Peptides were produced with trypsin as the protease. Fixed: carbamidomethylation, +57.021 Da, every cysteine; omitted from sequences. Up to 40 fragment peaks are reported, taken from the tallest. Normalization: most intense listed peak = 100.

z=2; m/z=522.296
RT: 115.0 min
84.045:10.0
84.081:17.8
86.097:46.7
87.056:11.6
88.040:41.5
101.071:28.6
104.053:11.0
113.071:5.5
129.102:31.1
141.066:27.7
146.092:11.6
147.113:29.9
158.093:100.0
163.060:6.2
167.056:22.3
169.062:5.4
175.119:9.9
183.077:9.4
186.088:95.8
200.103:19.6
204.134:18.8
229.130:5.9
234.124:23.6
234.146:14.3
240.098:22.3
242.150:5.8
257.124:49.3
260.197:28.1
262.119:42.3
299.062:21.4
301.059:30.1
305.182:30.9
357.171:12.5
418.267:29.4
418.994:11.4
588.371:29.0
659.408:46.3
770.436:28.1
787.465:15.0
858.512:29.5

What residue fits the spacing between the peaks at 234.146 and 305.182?
The match is alanine (A): gap 71.036, residue mass 71.037.

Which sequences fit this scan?
NAAQAGIIASK
Probability: 0.99

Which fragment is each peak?
147.11	y1
234.15	y2
305.18	y3
418.27	y4
588.37	y6
659.41	y7
787.47	y8
858.51	y9
186.09	b2
257.12	b3
129.10	y1-H2O
770.44	y8-NH3
169.06	b2-NH3
240.10	b3-NH3
87.06	a1
158.09	a2
229.13	a3
200.10	int. AQ
242.15	int. AGI
84.05	Imm-Q-NH3
84.08	Imm-K-NH3
86.10	Imm-L/I
101.07	Imm-Q

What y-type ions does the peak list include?
y1, y2, y3, y4, y6, y7, y8 and y9.

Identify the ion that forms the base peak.
That's a2 at m/z 158.093, in other words the first 2 residues (NA), charge 1+, minus CO.